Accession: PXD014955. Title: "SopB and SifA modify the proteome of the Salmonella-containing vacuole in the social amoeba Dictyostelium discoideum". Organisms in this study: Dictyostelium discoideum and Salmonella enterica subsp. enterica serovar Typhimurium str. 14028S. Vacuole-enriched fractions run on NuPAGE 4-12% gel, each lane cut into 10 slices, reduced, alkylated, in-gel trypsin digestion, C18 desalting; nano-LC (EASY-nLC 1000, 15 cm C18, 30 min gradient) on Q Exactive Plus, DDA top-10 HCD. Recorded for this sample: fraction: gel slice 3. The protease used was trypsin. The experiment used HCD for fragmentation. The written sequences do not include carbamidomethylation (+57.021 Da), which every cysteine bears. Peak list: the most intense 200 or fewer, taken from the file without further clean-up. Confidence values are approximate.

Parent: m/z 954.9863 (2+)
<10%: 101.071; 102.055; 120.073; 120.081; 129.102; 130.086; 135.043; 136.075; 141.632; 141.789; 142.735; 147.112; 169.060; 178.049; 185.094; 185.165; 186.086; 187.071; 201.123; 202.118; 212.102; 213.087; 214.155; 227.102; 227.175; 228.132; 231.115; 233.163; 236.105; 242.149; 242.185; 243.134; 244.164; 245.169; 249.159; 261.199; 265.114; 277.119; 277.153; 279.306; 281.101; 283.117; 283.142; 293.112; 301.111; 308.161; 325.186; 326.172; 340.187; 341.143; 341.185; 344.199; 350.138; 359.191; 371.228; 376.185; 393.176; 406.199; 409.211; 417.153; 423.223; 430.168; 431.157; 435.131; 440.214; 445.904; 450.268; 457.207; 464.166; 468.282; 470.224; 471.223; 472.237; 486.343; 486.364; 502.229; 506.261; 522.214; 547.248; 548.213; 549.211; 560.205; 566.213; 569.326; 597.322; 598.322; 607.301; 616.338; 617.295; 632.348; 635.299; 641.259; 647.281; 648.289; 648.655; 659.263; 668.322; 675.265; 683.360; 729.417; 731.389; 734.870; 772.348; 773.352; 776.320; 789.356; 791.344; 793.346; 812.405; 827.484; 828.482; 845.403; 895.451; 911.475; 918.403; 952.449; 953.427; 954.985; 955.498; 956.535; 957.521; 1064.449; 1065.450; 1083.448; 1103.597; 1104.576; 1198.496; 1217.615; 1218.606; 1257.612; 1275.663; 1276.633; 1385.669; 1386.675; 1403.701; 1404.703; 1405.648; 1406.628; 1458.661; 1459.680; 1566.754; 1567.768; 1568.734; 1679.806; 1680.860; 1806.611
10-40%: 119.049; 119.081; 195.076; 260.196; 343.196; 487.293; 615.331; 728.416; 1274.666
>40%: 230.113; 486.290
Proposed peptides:
- TQIYEGNFEVLEPEIK (99%)
Formula: C87H133N19O29; Calculated monoisotopic mass: 1907.9517 Da; Share of listed intensity explained: 67%; Bonds covered: 11 of 15; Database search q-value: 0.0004; Organism: Dictyostelium discoideum; Order not fixed by the main ion series: T1-Q2, G6-N7, F8-E9, P13-E14
Peaks accounted for: y(1) +K at 147.112, y(2) +I at 260.196, y(4) +PE at 486.290, y(5) +E at 615.331, y(6) +L at 728.416, y(7) +V at 827.484, y(9) +FE at 1103.597, y(11) +GN at 1274.666, y(12) +E at 1403.701, y(13) +Y at 1566.754, b(2) +TQ at 230.113, b(3) +I at 343.196, b(4) +Y at 506.261, b(5) +E at 635.299, y(1)-H2O at 129.102, y(1)-NH3 at 130.086, y(2)-H2O at 242.185, y(3)-H2O at 371.228, y(4)-H2O at 468.282, y(5)-H2O at 597.322, y(12)-NH3 at 1386.675, y(15)-H2O^2+ at 895.451, b(2)-H2O at 212.102, b(2)-NH3 at 213.087, b(3)-H2O at 325.186, b(3)-NH3 at 326.172, b(5)-H2O at 617.295, b(9)-NH3 at 1065.450, b(12)-H2O at 1405.648, a(2) at 202.118, p^2+ at 954.985, int EG-H2O at 169.060, int EG at 187.071, int QI-CO at 214.155, int EP at 227.102, int QI at 242.149, int LE at 243.134, int IY-CO at 249.159, int FE at 277.119, int IY at 277.153, int YE at 293.112, int EGN at 301.111, int LEP at 340.187, int FEV at 376.185, Imm-Q at 101.071, Imm-E at 102.055, Imm-F at 120.081, Imm-Y at 136.075, b(2) isotope at 231.115, y(2) isotope at 261.199, b(3) isotope at 344.199, y(4) isotope at 487.293, y(5)-H2O isotope at 598.322, y(5) isotope at 616.338, y(6) isotope at 729.417, y(7) isotope at 828.482, y(11) isotope at 1275.663, y(12) isotope at 1404.703, y(13) isotope at 1567.768